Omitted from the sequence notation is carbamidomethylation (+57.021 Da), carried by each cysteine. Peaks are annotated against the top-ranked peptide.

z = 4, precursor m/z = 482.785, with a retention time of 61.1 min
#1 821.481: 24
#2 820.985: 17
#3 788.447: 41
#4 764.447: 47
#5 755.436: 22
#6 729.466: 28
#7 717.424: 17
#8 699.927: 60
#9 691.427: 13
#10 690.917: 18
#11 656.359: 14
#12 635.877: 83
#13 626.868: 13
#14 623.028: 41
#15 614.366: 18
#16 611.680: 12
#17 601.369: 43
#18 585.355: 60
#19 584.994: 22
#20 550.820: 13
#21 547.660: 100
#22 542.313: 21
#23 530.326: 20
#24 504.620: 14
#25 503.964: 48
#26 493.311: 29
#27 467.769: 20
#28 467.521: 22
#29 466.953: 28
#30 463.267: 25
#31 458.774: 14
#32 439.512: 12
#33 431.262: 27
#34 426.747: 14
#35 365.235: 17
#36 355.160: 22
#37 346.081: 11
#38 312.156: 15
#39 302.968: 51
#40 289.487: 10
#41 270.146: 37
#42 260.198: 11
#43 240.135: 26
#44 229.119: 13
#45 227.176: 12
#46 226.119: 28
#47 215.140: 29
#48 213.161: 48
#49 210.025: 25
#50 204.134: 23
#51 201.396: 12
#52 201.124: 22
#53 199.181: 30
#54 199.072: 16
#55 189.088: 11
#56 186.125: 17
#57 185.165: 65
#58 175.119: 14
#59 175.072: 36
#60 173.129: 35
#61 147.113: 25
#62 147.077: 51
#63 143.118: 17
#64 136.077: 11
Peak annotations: {"147.113": "y1", "204.134": "y2", "431.262": "y5", "530.326": "y6", "601.369": "y7", "729.466": "y8", "365.235": "y8^2", "493.311": "y11^2", "550.820": "y12^2", "635.877": "y14^2", "699.927": "y15^2", "466.953": "y15^3", "764.447": "y16^2", "820.985": "y17^2", "547.660": "y17^3", "585.355": "y18^3", "614.366": "y19^3", "175.072": "b2", "186.125": "y2-H2O", "542.313": "y12-NH3^2", "626.868": "y14-H2O^2", "690.917": "y15-H2O^2", "755.436": "y16-H2O^2", "270.146": "b3-H2O", "147.077": "a2", "173.129": "internal SL-CO", "199.181": "internal LL-CO", "201.124": "internal SL", "227.176": "internal LL", "229.119": "internal LD", "821.481": "y17^2 isotope"}
First choice: SSLLEKGLDGAKKAVGGLGK (confidence 0.99)
Molecular formula: C84H150N24O27
Theoretical neutral mass: 1927.1102 Da
Stretches of unproven order: G7-L8, G10-K12, G16-L18

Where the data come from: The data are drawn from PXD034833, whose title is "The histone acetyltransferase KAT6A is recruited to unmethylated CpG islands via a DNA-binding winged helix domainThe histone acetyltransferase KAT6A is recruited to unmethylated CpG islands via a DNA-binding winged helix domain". Species: Homo sapiens. Recorded for this sample: strain: HEK293; material: cells; extract: FLAG immunoprecipitation. Proteins were cut into peptides with trypsin. How were the spectra acquired? On Q Exactive HF, using HCD.